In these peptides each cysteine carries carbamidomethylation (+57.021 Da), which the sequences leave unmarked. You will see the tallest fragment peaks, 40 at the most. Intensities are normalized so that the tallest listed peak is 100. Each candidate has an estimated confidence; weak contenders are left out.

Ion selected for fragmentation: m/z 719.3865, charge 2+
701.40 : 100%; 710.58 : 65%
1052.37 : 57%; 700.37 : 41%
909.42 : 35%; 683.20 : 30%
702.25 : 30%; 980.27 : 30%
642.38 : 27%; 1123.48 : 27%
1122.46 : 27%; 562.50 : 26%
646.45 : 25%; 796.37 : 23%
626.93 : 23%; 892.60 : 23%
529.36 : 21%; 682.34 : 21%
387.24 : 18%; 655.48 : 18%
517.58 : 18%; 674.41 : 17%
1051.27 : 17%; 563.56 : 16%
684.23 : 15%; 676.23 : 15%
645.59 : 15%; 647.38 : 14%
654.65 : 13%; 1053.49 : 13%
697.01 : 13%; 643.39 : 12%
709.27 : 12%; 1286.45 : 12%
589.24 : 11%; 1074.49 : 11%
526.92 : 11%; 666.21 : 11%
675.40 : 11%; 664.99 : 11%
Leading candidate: AGGSLCHILAAAYK[+6.0201]
Confidence: very high, 99%
Mods: a heavy SILAC label on K14; Formula: C57[13C]6H102N18O18S; Error: +3.0 ppm; Cleavages seen: 10 of 13; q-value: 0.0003; From protein: SWI/SNF complex subunit SMARCC2 (Smarcc2, Q6PDG5); Organism: Mus musculus; Stretches of unproven order: A1-G2, S4-L5, Y13-K14
Fragment annotation:
387.24 → y3
526.92 → y9^2
529.36 → y5
626.93 → y11^2
642.38 → y6
643.39 → y6+i
655.48 → y12^2
683.20 → b7
684.23 → b7+i
710.58 → precursor-H2O^2
796.37 → b8
892.60 → y8
909.42 → b9
980.27 → b10
1052.37 → y9
1053.49 → y9+i
1122.46 → b12

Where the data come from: The sample analysed here came from Mus musculus. Experimental condition: strain: TtT/GF; material: cultured cells; silac mix: vehicle (light) and SB431542 TGFβ receptor I inhibitor (heavy); fraction: fraction 22. The proteins had been digested by trypsin. Data were collected on LTQ Orbitrap. Fragment masses are of low resolution, good to about 0.5 m/z.